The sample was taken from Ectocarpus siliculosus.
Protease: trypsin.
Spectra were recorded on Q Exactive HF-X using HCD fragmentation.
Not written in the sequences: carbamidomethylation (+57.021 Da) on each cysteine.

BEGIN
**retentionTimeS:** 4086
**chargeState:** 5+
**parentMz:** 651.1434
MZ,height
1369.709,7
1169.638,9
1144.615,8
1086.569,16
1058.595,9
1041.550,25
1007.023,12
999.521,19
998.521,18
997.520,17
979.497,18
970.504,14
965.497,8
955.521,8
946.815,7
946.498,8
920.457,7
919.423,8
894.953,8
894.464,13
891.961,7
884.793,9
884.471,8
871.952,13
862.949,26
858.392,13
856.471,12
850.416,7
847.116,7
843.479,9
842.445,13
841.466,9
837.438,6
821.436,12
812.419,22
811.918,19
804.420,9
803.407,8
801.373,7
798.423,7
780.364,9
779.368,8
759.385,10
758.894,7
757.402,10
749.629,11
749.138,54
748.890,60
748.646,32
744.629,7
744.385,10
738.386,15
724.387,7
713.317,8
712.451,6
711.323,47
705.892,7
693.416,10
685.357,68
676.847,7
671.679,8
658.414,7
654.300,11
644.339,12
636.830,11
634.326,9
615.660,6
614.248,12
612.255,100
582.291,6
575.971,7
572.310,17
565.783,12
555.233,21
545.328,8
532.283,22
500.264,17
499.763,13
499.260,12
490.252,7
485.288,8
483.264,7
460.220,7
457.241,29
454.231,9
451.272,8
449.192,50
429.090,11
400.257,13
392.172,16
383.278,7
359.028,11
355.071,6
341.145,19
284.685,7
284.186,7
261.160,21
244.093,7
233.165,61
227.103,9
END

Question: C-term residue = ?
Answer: K, lysine.

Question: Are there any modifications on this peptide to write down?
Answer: No, none to report.

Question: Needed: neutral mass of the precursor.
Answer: 3250.681 Da, found by subtracting 1.00728 from the m/z and multiplying the difference by 5.

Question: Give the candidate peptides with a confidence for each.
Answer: IFPGGEIQFLHPKDGVFPETSNEGRVPVGK (confidence 99%)

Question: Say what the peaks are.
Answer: y4 = 400.257, y7 = 712.451, y9 = 955.521, y11++ = 572.310, y12++ = 636.830, y13 = 1369.709, y13++ = 685.357, y13+++ = 457.241, y14++ = 758.894, y19++ = 1007.023, y19+++ = 671.679, y24+++ = 884.471, y26+++ = 946.498, y27+++ = 965.497, b2 = 261.160, b8 = 842.445, y13-NH3++ = 676.847, y19-NH3++ = 998.521, b13-NH3++ = 724.387, a2 = 233.165, int(GGE) = 244.093, int(PGGE) = 341.145, int(PGGEI) = 454.231, int(PGGEIQ) = 582.291, int(PKDGVF) = 644.339